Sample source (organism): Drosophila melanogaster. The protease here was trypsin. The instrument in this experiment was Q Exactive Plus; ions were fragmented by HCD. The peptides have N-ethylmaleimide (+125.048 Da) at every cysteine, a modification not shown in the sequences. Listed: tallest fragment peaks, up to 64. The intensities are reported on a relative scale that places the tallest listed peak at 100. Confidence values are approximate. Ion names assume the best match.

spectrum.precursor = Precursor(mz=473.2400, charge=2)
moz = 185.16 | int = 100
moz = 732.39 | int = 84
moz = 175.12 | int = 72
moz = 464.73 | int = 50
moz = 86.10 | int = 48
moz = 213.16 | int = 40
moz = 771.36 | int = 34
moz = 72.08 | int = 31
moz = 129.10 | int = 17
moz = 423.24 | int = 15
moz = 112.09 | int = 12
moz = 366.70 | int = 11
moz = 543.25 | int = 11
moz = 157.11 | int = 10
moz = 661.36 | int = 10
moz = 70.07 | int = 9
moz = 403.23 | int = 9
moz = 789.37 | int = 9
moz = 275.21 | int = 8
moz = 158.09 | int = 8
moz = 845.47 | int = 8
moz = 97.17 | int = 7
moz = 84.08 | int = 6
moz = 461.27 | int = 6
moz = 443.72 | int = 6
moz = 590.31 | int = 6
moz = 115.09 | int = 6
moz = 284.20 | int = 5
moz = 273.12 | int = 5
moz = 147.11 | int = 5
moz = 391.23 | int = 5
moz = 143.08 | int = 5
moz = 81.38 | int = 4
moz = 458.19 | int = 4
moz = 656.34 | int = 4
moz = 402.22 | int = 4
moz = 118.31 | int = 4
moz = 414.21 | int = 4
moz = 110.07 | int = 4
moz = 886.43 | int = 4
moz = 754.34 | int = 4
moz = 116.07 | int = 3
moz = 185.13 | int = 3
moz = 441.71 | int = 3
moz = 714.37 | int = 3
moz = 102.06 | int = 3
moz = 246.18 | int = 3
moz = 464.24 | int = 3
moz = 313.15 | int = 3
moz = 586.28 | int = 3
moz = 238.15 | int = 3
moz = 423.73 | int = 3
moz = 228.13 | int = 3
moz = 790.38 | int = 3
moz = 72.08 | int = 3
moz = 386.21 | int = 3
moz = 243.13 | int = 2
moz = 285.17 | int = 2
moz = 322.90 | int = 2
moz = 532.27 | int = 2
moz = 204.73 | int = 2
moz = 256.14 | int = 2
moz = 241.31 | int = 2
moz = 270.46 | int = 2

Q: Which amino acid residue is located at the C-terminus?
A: Arginine (R)

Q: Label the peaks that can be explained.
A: 86.10: L/I immonium, 102.06: E immonium, 112.09: R-17 immonium, 157.11: y1-18, 158.09: y1-17, 175.12: y1, 273.12: y2-17, 285.17: b2, 386.21: a3, 403.23: y3, 414.21: b3, 464.24: parent-18^2+, 464.73: parent-17^2+, 532.27: y4, 543.25: b4, 656.34: b5, 754.34: b6-17, 771.36: b6, 789.37: y6

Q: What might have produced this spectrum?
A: RQEELDR
ID confidence: 99%

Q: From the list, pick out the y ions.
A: y1, y3, y4 and y6.

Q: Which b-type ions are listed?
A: b2, b3, b4, b5 and b6.